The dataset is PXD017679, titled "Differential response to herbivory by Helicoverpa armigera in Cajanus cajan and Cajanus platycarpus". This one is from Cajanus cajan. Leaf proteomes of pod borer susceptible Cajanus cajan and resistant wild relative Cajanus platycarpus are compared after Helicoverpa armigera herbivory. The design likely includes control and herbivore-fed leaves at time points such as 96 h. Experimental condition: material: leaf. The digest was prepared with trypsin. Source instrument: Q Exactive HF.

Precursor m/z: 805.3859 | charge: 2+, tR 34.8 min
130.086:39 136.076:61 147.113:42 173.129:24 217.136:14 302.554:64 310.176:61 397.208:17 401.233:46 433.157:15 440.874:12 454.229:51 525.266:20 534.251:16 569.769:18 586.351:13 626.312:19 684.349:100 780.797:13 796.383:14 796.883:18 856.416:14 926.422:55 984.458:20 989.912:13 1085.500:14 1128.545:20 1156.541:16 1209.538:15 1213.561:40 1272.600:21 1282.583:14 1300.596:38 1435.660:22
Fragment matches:
y_1: 147.11
y_2: 310.18
y_3: 397.21
y_4: 454.23
y_5: 525.27
y_6: 626.31
y_9: 926.42
y_12: 1209.54
b_3: 401.23
b_6: 684.35
b_9: 984.46
b_10: 1085.50
b_11: 1156.54
b_12: 1213.56
b_13: 1300.60
y_1-NH3: 130.09
b_10-H2O++: 534.25
b_11-H2O++: 569.77
b_13-H2O: 1282.58
a_2: 217.14
a_11: 1128.55
a_13: 1272.60
parent-H2O++: 796.38
immonium Y: 136.08
parent-H2O++ isotope: 796.88
Match: MLRPADGNETAGSYK
Estimated probability: 99%
Calculated mass: 1608.7566 Da
Mass error: +0.4 ppm
Share of listed intensity explained: 81%
Precursor neutral mass: 1608.757 Da
Specificity: one end was not made by the enzyme
Stretches of unproven order: M1-R3, P4-D6, G7-E9